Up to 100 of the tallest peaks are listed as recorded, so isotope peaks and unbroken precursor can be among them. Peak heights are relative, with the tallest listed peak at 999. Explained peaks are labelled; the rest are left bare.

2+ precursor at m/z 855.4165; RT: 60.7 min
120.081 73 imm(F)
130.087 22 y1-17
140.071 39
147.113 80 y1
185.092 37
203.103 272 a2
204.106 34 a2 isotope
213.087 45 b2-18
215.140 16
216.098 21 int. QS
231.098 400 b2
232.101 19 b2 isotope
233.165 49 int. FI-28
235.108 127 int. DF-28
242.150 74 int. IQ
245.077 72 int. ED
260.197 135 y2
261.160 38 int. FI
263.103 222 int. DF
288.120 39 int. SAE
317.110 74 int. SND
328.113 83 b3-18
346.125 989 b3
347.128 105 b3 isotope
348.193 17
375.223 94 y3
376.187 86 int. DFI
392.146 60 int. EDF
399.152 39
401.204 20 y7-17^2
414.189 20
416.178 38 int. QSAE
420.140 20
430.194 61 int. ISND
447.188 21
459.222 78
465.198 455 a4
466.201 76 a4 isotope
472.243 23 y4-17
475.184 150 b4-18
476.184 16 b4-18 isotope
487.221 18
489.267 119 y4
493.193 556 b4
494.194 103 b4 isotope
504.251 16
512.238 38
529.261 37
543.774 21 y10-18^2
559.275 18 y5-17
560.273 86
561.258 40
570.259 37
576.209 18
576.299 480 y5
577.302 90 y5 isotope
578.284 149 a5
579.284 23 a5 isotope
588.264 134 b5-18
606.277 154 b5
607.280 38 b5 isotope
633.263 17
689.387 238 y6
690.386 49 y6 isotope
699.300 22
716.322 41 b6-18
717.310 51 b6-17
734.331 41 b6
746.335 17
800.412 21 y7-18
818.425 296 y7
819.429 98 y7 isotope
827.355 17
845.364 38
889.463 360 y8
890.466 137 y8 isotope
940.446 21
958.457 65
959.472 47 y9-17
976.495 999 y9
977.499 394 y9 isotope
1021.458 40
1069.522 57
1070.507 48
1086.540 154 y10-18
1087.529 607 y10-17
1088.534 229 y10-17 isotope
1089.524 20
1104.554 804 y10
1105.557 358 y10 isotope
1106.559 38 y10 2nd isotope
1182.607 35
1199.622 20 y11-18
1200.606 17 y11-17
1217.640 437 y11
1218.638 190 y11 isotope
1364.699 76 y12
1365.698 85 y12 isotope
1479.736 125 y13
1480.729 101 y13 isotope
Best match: TEDFIQSAEISNDLK - 0.99
Chemical formula: C73H116N18O29
Explained intensity: 92%
Bond coverage: 13 of 14
Source protein: Ataxin-1 (ATXN1, P54253)

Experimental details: Sampled organism(s): Homo sapiens. Proteolysis was carried out with trypsin. Fragmentation: HCD.